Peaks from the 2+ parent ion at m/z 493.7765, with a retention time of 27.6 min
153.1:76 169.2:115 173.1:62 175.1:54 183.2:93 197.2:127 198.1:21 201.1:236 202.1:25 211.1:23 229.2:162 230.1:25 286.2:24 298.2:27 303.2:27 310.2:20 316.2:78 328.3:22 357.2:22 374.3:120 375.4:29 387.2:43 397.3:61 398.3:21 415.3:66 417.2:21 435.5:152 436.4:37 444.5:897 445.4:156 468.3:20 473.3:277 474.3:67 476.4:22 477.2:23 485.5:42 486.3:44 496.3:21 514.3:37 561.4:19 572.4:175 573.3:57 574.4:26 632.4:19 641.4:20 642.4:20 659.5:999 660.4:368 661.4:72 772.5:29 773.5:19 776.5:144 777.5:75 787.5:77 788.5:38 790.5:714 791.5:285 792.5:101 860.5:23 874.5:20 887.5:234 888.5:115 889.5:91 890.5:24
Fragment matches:
mz,ion
169.2,a2
175.1,y1
197.2,b2
286.2,y2-NH3
303.2,y2
310.2,b3-H2O
328.3,b3
357.2,y3-NH3
374.3,y3
375.4,y3 13C
397.3,b4-H2O
398.3,b4-H2O 13C
415.3,b4
435.5,y8-H2O(2+)
444.5,y8(2+)
473.3,y4
474.3,y4 13C
486.3,a5
496.3,b5-H2O
514.3,b5
572.4,y5
573.3,y5 13C
641.4,y6-H2O
642.4,y6-NH3
659.5,y6
660.4,y6 13C
772.5,y7-H2O
790.5,y7
791.5,y7 13C
887.5,y8
888.5,y8 13C
Top hit: VPMSVVAQR (prob. 0.99)
Modifications: none | Chemical formula: C42H75N13O12S | Calculated monoisotopic mass: 985.5379 Da | Precursor mass error: +0.6 ppm | Intensity explained: 73% | Bond coverage: 8 of 8 | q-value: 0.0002 | Neutral mass: 985.538 Da | Residues the ladder does not order: none

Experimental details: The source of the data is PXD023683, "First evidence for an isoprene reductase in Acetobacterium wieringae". Recorded for this sample: organism: enrichment culture (Acetobacterium wieringae and Comamonas sp.); material: cells; medium: H2/bicarbonate minimal medium; treatment: no isoprene; time: 10 days. The protein sample was treated with trypsin for digestion. Recorded with HCD fragmentation (instrument: Orbitrap Fusion Lumos). Fragment tolerance: 0.5 m/z.